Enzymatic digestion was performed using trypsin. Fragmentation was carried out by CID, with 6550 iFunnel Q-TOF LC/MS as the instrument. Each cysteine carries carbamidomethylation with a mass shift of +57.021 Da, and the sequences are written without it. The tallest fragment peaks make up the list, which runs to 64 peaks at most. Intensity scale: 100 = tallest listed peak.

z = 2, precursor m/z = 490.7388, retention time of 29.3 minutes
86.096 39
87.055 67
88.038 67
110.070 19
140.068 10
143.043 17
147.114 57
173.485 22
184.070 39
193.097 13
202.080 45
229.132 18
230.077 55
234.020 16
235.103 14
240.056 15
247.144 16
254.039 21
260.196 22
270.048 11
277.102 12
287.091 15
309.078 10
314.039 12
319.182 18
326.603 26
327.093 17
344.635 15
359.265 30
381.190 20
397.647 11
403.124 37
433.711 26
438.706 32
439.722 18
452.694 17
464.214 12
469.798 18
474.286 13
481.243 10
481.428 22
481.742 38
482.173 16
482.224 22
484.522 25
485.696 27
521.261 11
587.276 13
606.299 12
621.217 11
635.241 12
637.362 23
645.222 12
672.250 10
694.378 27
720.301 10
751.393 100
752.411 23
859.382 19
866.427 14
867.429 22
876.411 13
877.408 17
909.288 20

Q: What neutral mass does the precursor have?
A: 979.463 Da, found by subtracting 1.00728 from the m/z and multiplying the difference by 2.

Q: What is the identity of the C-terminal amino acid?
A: Residue: lysine (K).

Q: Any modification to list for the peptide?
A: No modification to report.

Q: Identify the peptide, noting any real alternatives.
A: NDGGYDVIK
ID confidence: secure

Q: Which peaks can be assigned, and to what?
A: 86.096 imm. L/I | 87.055 a1 | 147.114 y1 | 202.080 a2 | 229.132 y4-NH3++ | 230.077 b2 | 260.196 y2 | 319.182 y5++ | 327.093 b4-NH3 | 359.265 y3 | 433.711 y8++ | 474.286 y4 | 481.742 precursor-H2O++ | 482.224 precursor-NH3++ | 637.362 y5 | 694.378 y6 | 751.393 y7 | 866.427 y8

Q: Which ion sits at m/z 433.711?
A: The identity of the m/z 433.711 peak is y8++: the last 8 residues (DGGYDVIK), charge 2+.

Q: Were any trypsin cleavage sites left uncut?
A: Zero missed sites.